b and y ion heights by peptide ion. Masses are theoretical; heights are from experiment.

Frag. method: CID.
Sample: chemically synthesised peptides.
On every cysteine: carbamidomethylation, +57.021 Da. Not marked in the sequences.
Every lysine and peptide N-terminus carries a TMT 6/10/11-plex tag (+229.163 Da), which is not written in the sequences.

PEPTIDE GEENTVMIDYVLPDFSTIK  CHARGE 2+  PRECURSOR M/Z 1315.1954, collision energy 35
m_z:376.276 | RelativeIntensity:3 | assignment:y1
m_z:416.234 | RelativeIntensity:4 | assignment:b2
m_z:489.360 | RelativeIntensity:5 | assignment:y2
m_z:545.277 | RelativeIntensity:5 | assignment:b3
m_z:590.407 | RelativeIntensity:6 | assignment:y3
m_z:659.320 | RelativeIntensity:6 | assignment:b4
m_z:677.440 | RelativeIntensity:7 | assignment:y4
m_z:760.367 | RelativeIntensity:16 | assignment:b5
m_z:824.508 | RelativeIntensity:41 | assignment:y5
m_z:859.436 | RelativeIntensity:24 | assignment:b6
m_z:939.535 | RelativeIntensity:5 | assignment:y6
m_z:986.039 | RelativeIntensity:1 | assignment:y15²⁺
m_z:990.476 | RelativeIntensity:32 | assignment:b7
m_z:1036.588 | RelativeIntensity:100 | assignment:y7
m_z:1043.061 | RelativeIntensity:2 | assignment:y16²⁺
m_z:1103.560 | RelativeIntensity:35 | assignment:b8
m_z:1149.672 | RelativeIntensity:45 | assignment:y8
m_z:1218.587 | RelativeIntensity:70 | assignment:b9
m_z:1248.740 | RelativeIntensity:18 | assignment:y9
m_z:1381.651 | RelativeIntensity:22 | assignment:b10
m_z:1411.803 | RelativeIntensity:46 | assignment:y10
m_z:1480.719 | RelativeIntensity:45 | assignment:b11
m_z:1526.830 | RelativeIntensity:21 | assignment:y11
m_z:1593.803 | RelativeIntensity:56 | assignment:b12
m_z:1639.914 | RelativeIntensity:10 | assignment:y12
m_z:1770.955 | RelativeIntensity:17 | assignment:y13
m_z:1805.883 | RelativeIntensity:13 | assignment:b14
m_z:1870.023 | RelativeIntensity:3 | assignment:y14
m_z:1971.071 | RelativeIntensity:1 | assignment:y15

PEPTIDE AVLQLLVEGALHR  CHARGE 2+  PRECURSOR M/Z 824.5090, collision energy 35
m_z:301.207 | RelativeIntensity:50 | assignment:b1
m_z:312.178 | RelativeIntensity:4 | assignment:y2
m_z:400.276 | RelativeIntensity:58 | assignment:b2
m_z:425.262 | RelativeIntensity:6 | assignment:y3
m_z:447.761 | RelativeIntensity:4 | assignment:y8²⁺
m_z:496.299 | RelativeIntensity:6 | assignment:y4
m_z:504.303 | RelativeIntensity:4 | assignment:y9²⁺
m_z:513.360 | RelativeIntensity:56 | assignment:b3
m_z:553.320 | RelativeIntensity:100 | assignment:y5
m_z:568.333 | RelativeIntensity:6 | assignment:y10²⁺
m_z:624.875 | RelativeIntensity:10 | assignment:y11²⁺
m_z:641.418 | RelativeIntensity:96 | assignment:b4
m_z:674.409 | RelativeIntensity:6 | assignment:y12²⁺
m_z:682.363 | RelativeIntensity:44 | assignment:y6
m_z:737.453 | RelativeIntensity:19 | assignment:b12²⁺
m_z:754.502 | RelativeIntensity:94 | assignment:b5
m_z:781.432 | RelativeIntensity:81 | assignment:y7
m_z:867.586 | RelativeIntensity:98 | assignment:b6
m_z:894.516 | RelativeIntensity:88 | assignment:y8
m_z:966.655 | RelativeIntensity:73 | assignment:b7
m_z:1007.600 | RelativeIntensity:62 | assignment:y9
m_z:1095.698 | RelativeIntensity:65 | assignment:b8
m_z:1135.658 | RelativeIntensity:62 | assignment:y10
m_z:1152.719 | RelativeIntensity:25 | assignment:b9
m_z:1223.756 | RelativeIntensity:35 | assignment:b10
m_z:1248.742 | RelativeIntensity:73 | assignment:y11
m_z:1336.840 | RelativeIntensity:25 | assignment:b11
m_z:1347.811 | RelativeIntensity:38 | assignment:y12
m_z:1473.899 | RelativeIntensity:19 | assignment:b12

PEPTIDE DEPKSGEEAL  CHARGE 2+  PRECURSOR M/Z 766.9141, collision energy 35
m_z:345.197 | RelativeIntensity:26 | assignment:b1
m_z:474.240 | RelativeIntensity:24 | assignment:b2
m_z:481.771 | RelativeIntensity:3 | assignment:y7²⁺
m_z:508.295 | RelativeIntensity:7 | assignment:b5²⁺
m_z:518.246 | RelativeIntensity:1 | assignment:y5
m_z:536.806 | RelativeIntensity:10 | assignment:b6²⁺
m_z:571.292 | RelativeIntensity:5 | assignment:b3
m_z:594.819 | RelativeIntensity:5 | assignment:y9²⁺
m_z:601.327 | RelativeIntensity:58 | assignment:b7²⁺
m_z:605.278 | RelativeIntensity:3 | assignment:y6
m_z:665.848 | RelativeIntensity:100 | assignment:b8²⁺
m_z:701.367 | RelativeIntensity:69 | assignment:b9²⁺
m_z:928.550 | RelativeIntensity:3 | assignment:b4
m_z:962.536 | RelativeIntensity:2 | assignment:y7
m_z:1015.582 | RelativeIntensity:1 | assignment:b5
m_z:1059.588 | RelativeIntensity:32 | assignment:y8
m_z:1072.604 | RelativeIntensity:1 | assignment:b6
m_z:1188.631 | RelativeIntensity:15 | assignment:y9
m_z:1201.646 | RelativeIntensity:1 | assignment:b7

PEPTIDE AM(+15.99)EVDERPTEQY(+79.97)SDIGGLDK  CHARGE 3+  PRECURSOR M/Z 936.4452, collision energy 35
m_z:301.207 | RelativeIntensity:2 | assignment:b1
m_z:331.208 | RelativeIntensity:2 | assignment:y4²⁺
m_z:359.718 | RelativeIntensity:3 | assignment:y5²⁺
m_z:376.276 | RelativeIntensity:40 | assignment:y1
m_z:473.774 | RelativeIntensity:4 | assignment:y7²⁺
m_z:491.303 | RelativeIntensity:5 | assignment:y2
m_z:538.766 | RelativeIntensity:12 | assignment:b7²⁺
m_z:577.285 | RelativeIntensity:9 | assignment:b3
m_z:604.387 | RelativeIntensity:4 | assignment:y3
m_z:637.816 | RelativeIntensity:4 | assignment:b9²⁺
m_z:661.408 | RelativeIntensity:6 | assignment:y4
m_z:676.354 | RelativeIntensity:5 | assignment:b4
m_z:702.834 | RelativeIntensity:12 | assignment:y10²⁺
m_z:718.430 | RelativeIntensity:22 | assignment:y5
m_z:766.367 | RelativeIntensity:7 | assignment:b11²⁺
m_z:767.355 | RelativeIntensity:4 | assignment:y11²⁺
m_z:791.381 | RelativeIntensity:100 | assignment:b5
m_z:831.514 | RelativeIntensity:57 | assignment:y6
m_z:866.406 | RelativeIntensity:8 | assignment:y13²⁺
m_z:887.881 | RelativeIntensity:12 | assignment:b12²⁺
m_z:920.423 | RelativeIntensity:13 | assignment:b6
m_z:944.456 | RelativeIntensity:4 | assignment:y14²⁺
m_z:946.541 | RelativeIntensity:5 | assignment:y7
m_z:988.911 | RelativeIntensity:53 | assignment:b14²⁺
m_z:1008.977 | RelativeIntensity:26 | assignment:y15²⁺
m_z:1033.573 | RelativeIntensity:8 | assignment:y8
m_z:1045.453 | RelativeIntensity:12 | assignment:b15²⁺
m_z:1066.491 | RelativeIntensity:6 | assignment:y16²⁺
m_z:1073.964 | RelativeIntensity:3 | assignment:b16²⁺
m_z:1076.524 | RelativeIntensity:5 | assignment:b7
m_z:1102.474 | RelativeIntensity:4 | assignment:b17²⁺
m_z:1116.025 | RelativeIntensity:8 | assignment:y17²⁺
m_z:1159.016 | RelativeIntensity:8 | assignment:b18²⁺
m_z:1173.577 | RelativeIntensity:1 | assignment:b8
m_z:1180.547 | RelativeIntensity:3 | assignment:y18²⁺
m_z:1216.530 | RelativeIntensity:49 | assignment:b19²⁺
m_z:1254.064 | RelativeIntensity:2 | assignment:y19²⁺
m_z:1274.625 | RelativeIntensity:2 | assignment:b9
m_z:1276.602 | RelativeIntensity:4 | assignment:y9
m_z:1731.804 | RelativeIntensity:7 | assignment:y13
m_z:1861.788 | RelativeIntensity:1 | assignment:b13
m_z:1976.815 | RelativeIntensity:2 | assignment:b14

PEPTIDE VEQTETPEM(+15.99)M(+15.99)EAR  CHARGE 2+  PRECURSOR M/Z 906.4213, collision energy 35
m_z:329.239 | RelativeIntensity:22 | assignment:b1
m_z:458.281 | RelativeIntensity:56 | assignment:b2
m_z:586.340 | RelativeIntensity:33 | assignment:b3
m_z:669.269 | RelativeIntensity:22 | assignment:y5
m_z:687.387 | RelativeIntensity:22 | assignment:b4
m_z:816.430 | RelativeIntensity:100 | assignment:b5
m_z:895.365 | RelativeIntensity:33 | assignment:y7
m_z:917.478 | RelativeIntensity:67 | assignment:b6
m_z:996.412 | RelativeIntensity:44 | assignment:y8
m_z:1125.455 | RelativeIntensity:11 | assignment:y9
m_z:1143.573 | RelativeIntensity:67 | assignment:b8
m_z:1226.503 | RelativeIntensity:33 | assignment:y10
m_z:1290.609 | RelativeIntensity:33 | assignment:b9
m_z:1354.561 | RelativeIntensity:22 | assignment:y11
m_z:1483.604 | RelativeIntensity:22 | assignment:y12
m_z:1566.687 | RelativeIntensity:22 | assignment:b11

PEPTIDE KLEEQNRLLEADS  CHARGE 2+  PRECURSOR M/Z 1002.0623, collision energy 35
m_z:587.428 | RelativeIntensity:4 | assignment:b1
m_z:678.904 | RelativeIntensity:3 | assignment:b7²⁺
m_z:700.512 | RelativeIntensity:2 | assignment:b2
m_z:708.852 | RelativeIntensity:1 | assignment:y12²⁺
m_z:735.446 | RelativeIntensity:3 | assignment:b8²⁺
m_z:791.988 | RelativeIntensity:3 | assignment:b9²⁺
m_z:829.555 | RelativeIntensity:5 | assignment:b3
m_z:856.509 | RelativeIntensity:19 | assignment:b10²⁺
m_z:892.028 | RelativeIntensity:7 | assignment:b11²⁺
m_z:949.541 | RelativeIntensity:100 | assignment:b12²⁺
m_z:958.597 | RelativeIntensity:12 | assignment:b4
m_z:1045.527 | RelativeIntensity:1 | assignment:y9
m_z:1086.656 | RelativeIntensity:1 | assignment:b5
m_z:1174.570 | RelativeIntensity:3 | assignment:y10
m_z:1416.697 | RelativeIntensity:2 | assignment:y12

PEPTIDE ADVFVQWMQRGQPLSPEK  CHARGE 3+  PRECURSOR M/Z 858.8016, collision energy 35
m_z:301.207 | RelativeIntensity:8 | assignment:b1
m_z:376.276 | RelativeIntensity:77 | assignment:y1
m_z:416.234 | RelativeIntensity:46 | assignment:b2
m_z:505.318 | RelativeIntensity:8 | assignment:y2
m_z:515.303 | RelativeIntensity:31 | assignment:b3
m_z:602.371 | RelativeIntensity:69 | assignment:y3
m_z:620.864 | RelativeIntensity:15 | assignment:y9²⁺
m_z:662.371 | RelativeIntensity:31 | assignment:b4
m_z:684.893 | RelativeIntensity:8 | assignment:y10²⁺
m_z:689.403 | RelativeIntensity:46 | assignment:y4
m_z:745.892 | RelativeIntensity:23 | assignment:b10²⁺
m_z:750.414 | RelativeIntensity:15 | assignment:y11²⁺
m_z:761.440 | RelativeIntensity:31 | assignment:b5
m_z:774.403 | RelativeIntensity:23 | assignment:b11²⁺
m_z:802.487 | RelativeIntensity:38 | assignment:y5
m_z:838.432 | RelativeIntensity:100 | assignment:b12²⁺
m_z:843.453 | RelativeIntensity:54 | assignment:y12²⁺
m_z:886.959 | RelativeIntensity:23 | assignment:b13²⁺
m_z:889.498 | RelativeIntensity:38 | assignment:b6
m_z:899.540 | RelativeIntensity:85 | assignment:y6
m_z:907.483 | RelativeIntensity:23 | assignment:y13²⁺
m_z:943.501 | RelativeIntensity:38 | assignment:b14²⁺
m_z:957.017 | RelativeIntensity:31 | assignment:y14²⁺
m_z:987.017 | RelativeIntensity:54 | assignment:b15²⁺
m_z:1027.599 | RelativeIntensity:15 | assignment:y7
m_z:1030.551 | RelativeIntensity:62 | assignment:y15²⁺
m_z:1035.543 | RelativeIntensity:15 | assignment:b16²⁺
m_z:1075.577 | RelativeIntensity:31 | assignment:b7
m_z:1080.085 | RelativeIntensity:77 | assignment:y16²⁺
m_z:1084.620 | RelativeIntensity:15 | assignment:y8
m_z:1100.065 | RelativeIntensity:54 | assignment:b17²⁺
m_z:1137.599 | RelativeIntensity:31 | assignment:y17²⁺
m_z:1206.618 | RelativeIntensity:15 | assignment:b8
m_z:1334.677 | RelativeIntensity:15 | assignment:b9
m_z:1675.858 | RelativeIntensity:8 | assignment:b12

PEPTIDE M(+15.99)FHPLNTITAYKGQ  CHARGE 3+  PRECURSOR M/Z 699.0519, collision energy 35
m_z:331.170 | RelativeIntensity:4 | assignment:b3²⁺
m_z:362.713 | RelativeIntensity:1 | assignment:y4²⁺
m_z:379.696 | RelativeIntensity:4 | assignment:b4²⁺
m_z:436.239 | RelativeIntensity:21 | assignment:b5²⁺
m_z:448.756 | RelativeIntensity:3 | assignment:y6²⁺
m_z:493.260 | RelativeIntensity:21 | assignment:b6²⁺
m_z:505.298 | RelativeIntensity:1 | assignment:y7²⁺
m_z:524.274 | RelativeIntensity:3 | assignment:b2
m_z:543.784 | RelativeIntensity:21 | assignment:b7²⁺
m_z:555.821 | RelativeIntensity:3 | assignment:y8²⁺
m_z:561.356 | RelativeIntensity:28 | assignment:y3
m_z:600.326 | RelativeIntensity:40 | assignment:b8²⁺
m_z:612.843 | RelativeIntensity:3 | assignment:y9²⁺
m_z:650.850 | RelativeIntensity:76 | assignment:b9²⁺
m_z:661.333 | RelativeIntensity:43 | assignment:b3
m_z:669.385 | RelativeIntensity:4 | assignment:y10²⁺
m_z:686.368 | RelativeIntensity:21 | assignment:b10²⁺
m_z:717.911 | RelativeIntensity:13 | assignment:y11²⁺
m_z:724.419 | RelativeIntensity:55 | assignment:y4
m_z:767.900 | RelativeIntensity:18 | assignment:b11²⁺
m_z:795.456 | RelativeIntensity:40 | assignment:y5
m_z:871.470 | RelativeIntensity:4 | assignment:b5
m_z:896.504 | RelativeIntensity:100 | assignment:y6
m_z:946.529 | RelativeIntensity:3 | assignment:b12²⁺
m_z:975.040 | RelativeIntensity:6 | assignment:b13²⁺
m_z:985.513 | RelativeIntensity:1 | assignment:b6
m_z:1009.588 | RelativeIntensity:10 | assignment:y7
m_z:1110.636 | RelativeIntensity:6 | assignment:y8
m_z:1199.644 | RelativeIntensity:1 | assignment:b8
m_z:1224.679 | RelativeIntensity:10 | assignment:y9

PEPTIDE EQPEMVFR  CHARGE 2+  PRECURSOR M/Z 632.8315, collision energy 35
m_z:322.187 | RelativeIntensity:7 | assignment:y2
m_z:359.213 | RelativeIntensity:56 | assignment:b1
m_z:421.256 | RelativeIntensity:5 | assignment:y3
m_z:487.271 | RelativeIntensity:68 | assignment:b2
m_z:552.296 | RelativeIntensity:83 | assignment:y4
m_z:584.324 | RelativeIntensity:4 | assignment:b3
m_z:681.339 | RelativeIntensity:4 | assignment:y5
m_z:713.367 | RelativeIntensity:100 | assignment:b4
m_z:778.392 | RelativeIntensity:79 | assignment:y6
m_z:844.407 | RelativeIntensity:68 | assignment:b5
m_z:906.450 | RelativeIntensity:59 | assignment:y7
m_z:943.476 | RelativeIntensity:88 | assignment:b6
m_z:1090.544 | RelativeIntensity:50 | assignment:b7

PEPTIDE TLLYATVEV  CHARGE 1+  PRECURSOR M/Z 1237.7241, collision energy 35
m_z:444.302 | RelativeIntensity:9 | assignment:b2
m_z:557.386 | RelativeIntensity:17 | assignment:b3
m_z:720.449 | RelativeIntensity:23 | assignment:b4
m_z:791.486 | RelativeIntensity:31 | assignment:b5
m_z:892.534 | RelativeIntensity:39 | assignment:b6
m_z:991.603 | RelativeIntensity:55 | assignment:b7
m_z:1120.645 | RelativeIntensity:100 | assignment:b8

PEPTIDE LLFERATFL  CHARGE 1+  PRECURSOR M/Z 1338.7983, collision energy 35
m_z:456.338 | RelativeIntensity:37 | assignment:b2
m_z:603.407 | RelativeIntensity:44 | assignment:b3
m_z:607.356 | RelativeIntensity:88 | assignment:y5
m_z:732.449 | RelativeIntensity:72 | assignment:b4
m_z:736.399 | RelativeIntensity:8 | assignment:y6
m_z:883.467 | RelativeIntensity:13 | assignment:y7
m_z:888.550 | RelativeIntensity:77 | assignment:b5
m_z:959.588 | RelativeIntensity:18 | assignment:b6
m_z:996.551 | RelativeIntensity:18 | assignment:y8
m_z:1060.635 | RelativeIntensity:22 | assignment:b7
m_z:1207.704 | RelativeIntensity:100 | assignment:b8

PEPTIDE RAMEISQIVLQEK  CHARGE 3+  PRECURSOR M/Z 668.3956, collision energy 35
m_z:479.810 | RelativeIntensity:20 | assignment:y6²⁺
m_z:505.318 | RelativeIntensity:40 | assignment:y2
m_z:523.287 | RelativeIntensity:60 | assignment:b7²⁺
m_z:579.829 | RelativeIntensity:80 | assignment:b8²⁺
m_z:587.356 | RelativeIntensity:20 | assignment:y8²⁺
m_z:629.363 | RelativeIntensity:100 | assignment:b9²⁺
m_z:633.377 | RelativeIntensity:100 | assignment:y3
m_z:643.898 | RelativeIntensity:60 | assignment:y9²⁺
m_z:685.905 | RelativeIntensity:20 | assignment:b10²⁺
m_z:746.461 | RelativeIntensity:60 | assignment:y4
m_z:749.934 | RelativeIntensity:40 | assignment:b11²⁺
m_z:814.456 | RelativeIntensity:20 | assignment:b12²⁺
m_z:845.529 | RelativeIntensity:20 | assignment:y5

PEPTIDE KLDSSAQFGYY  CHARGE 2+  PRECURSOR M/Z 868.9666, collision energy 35
m_z:345.145 | RelativeIntensity:3 | assignment:y2
m_z:495.305 | RelativeIntensity:3 | assignment:b5²⁺
m_z:530.824 | RelativeIntensity:7 | assignment:b6²⁺
m_z:549.234 | RelativeIntensity:3 | assignment:y4
m_z:587.428 | RelativeIntensity:5 | assignment:b1
m_z:594.853 | RelativeIntensity:63 | assignment:b7²⁺
m_z:668.387 | RelativeIntensity:35 | assignment:b8²⁺
m_z:677.293 | RelativeIntensity:2 | assignment:y5
m_z:696.898 | RelativeIntensity:85 | assignment:b9²⁺
m_z:700.512 | RelativeIntensity:3 | assignment:b2
m_z:778.430 | RelativeIntensity:100 | assignment:b10²⁺
m_z:815.539 | RelativeIntensity:31 | assignment:b3
m_z:902.571 | RelativeIntensity:2 | assignment:b4
m_z:922.394 | RelativeIntensity:3 | assignment:y8
m_z:989.603 | RelativeIntensity:5 | assignment:b5
m_z:1060.640 | RelativeIntensity:12 | assignment:b6
m_z:1188.699 | RelativeIntensity:17 | assignment:b7
m_z:1335.767 | RelativeIntensity:3 | assignment:b8
m_z:1392.789 | RelativeIntensity:4 | assignment:b9